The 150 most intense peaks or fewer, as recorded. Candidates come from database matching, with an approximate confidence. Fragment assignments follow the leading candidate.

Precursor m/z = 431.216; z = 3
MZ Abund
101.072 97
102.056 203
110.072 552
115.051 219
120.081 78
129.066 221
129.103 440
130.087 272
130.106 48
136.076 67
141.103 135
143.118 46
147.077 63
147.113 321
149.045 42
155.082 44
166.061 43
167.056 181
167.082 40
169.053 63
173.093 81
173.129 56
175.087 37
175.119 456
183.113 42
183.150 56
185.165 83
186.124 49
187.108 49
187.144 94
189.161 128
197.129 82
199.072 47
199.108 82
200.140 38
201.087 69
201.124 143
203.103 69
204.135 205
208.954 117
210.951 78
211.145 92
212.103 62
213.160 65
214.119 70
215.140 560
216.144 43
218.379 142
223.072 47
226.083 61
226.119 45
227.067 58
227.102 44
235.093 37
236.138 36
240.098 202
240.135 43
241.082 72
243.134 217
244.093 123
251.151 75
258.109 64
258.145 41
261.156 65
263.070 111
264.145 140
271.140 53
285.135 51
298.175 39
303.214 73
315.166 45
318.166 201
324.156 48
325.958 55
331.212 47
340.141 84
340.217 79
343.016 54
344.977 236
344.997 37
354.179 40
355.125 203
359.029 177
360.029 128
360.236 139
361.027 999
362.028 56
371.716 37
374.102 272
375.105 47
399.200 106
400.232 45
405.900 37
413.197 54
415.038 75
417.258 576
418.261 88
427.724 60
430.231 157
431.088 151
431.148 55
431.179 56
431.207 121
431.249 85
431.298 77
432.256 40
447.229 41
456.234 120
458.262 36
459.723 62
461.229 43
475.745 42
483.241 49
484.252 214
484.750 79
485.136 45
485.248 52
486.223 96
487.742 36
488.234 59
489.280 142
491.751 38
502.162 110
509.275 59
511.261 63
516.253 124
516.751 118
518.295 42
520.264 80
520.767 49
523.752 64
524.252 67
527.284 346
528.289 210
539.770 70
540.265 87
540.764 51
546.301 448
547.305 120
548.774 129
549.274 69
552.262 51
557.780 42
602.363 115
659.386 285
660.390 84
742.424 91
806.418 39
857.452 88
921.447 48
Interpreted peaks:
175.119 → y(1)+
417.258 → y(2)+
546.301 → y(3)+
659.386 → y(4)+
806.418 → y(5)+
921.447 → y(6)+
461.229 → y(6)++
243.134 → b(2)+
486.223 → b(4)+
400.232 → y(2)-NH3+
528.289 → y(3)-H2O+
742.424 → y(5)-CH4SO+
857.452 → y(6)-CH4SO+
516.253 → y(7)-H2O++
215.140 → a(2)+
101.072 → immonium Q
102.056 → immonium E
216.144 → a(2)+ iso1
418.261 → y(2)+ iso1
516.751 → y(7)-H2O++ iso1
547.305 → y(3)+ iso1
660.390 → y(4)+ iso1
Peptide: IEQDM[+15.9949]LEK[+114.0429]R
Confidence: 0.99
PTMs: oxidation on M5 and a diglycine remnant of ubiquitin on K8 | Formula: C52H90N16O20S | Monoisotopic mass: 1290.6238 Da | Share of listed intensity explained: 24% | Cleavages seen: 7 of 8 | From protein: Nexilin (NEXN, Q0ZGT2) | Location: 129-137 | Organism: Homo sapiens | Observed mass: 1290.626 Da

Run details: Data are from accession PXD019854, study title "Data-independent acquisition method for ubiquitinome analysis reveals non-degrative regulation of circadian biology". The sample was sourced from Homo sapiens. Recorded for this sample: strain: U2OS; material: cells; treatment: MG132 (proteasome inhibitor); dose: 10 µM; time: 4 h; medium: DMEM with 10% fetal bovine serum; extract: diGly (K-ε-GG) antibody enrichment; fraction: pool P2. Protein cleavage by trypsin. The instrument in this experiment was Q Exactive; ions were fragmented by HCD.